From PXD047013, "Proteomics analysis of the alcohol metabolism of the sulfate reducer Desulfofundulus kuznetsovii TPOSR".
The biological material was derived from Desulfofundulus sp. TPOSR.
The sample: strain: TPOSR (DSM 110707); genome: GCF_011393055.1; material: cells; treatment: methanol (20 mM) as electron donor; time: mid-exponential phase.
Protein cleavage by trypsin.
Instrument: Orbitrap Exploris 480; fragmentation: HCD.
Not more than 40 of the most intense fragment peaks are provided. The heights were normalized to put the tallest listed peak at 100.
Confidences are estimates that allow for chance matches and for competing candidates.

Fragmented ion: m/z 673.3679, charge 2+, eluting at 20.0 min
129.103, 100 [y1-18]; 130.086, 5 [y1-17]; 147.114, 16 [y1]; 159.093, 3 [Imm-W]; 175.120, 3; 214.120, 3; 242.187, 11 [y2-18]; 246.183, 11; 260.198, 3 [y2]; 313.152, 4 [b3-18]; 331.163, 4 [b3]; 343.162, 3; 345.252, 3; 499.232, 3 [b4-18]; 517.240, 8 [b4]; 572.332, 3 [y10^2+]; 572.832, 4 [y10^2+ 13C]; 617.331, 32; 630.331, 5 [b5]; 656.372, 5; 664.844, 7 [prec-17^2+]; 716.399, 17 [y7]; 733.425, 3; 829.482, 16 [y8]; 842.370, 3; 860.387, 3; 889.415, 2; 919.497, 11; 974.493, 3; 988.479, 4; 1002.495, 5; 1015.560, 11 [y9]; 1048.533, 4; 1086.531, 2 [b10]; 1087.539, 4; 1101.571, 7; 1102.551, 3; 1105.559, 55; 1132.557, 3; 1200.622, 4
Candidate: SDKWIGNGEVIK - probable
PTMs: none | Elemental formula: C60H96N16O19 | Bonds covered: 6 of 11 | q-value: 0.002 | Protein match: Uncharacterized protein (SAMN02745219_01085, A0A1M6E0V1) | Residues: 46-57 | Order taken from the database: S1-D2, G6-V10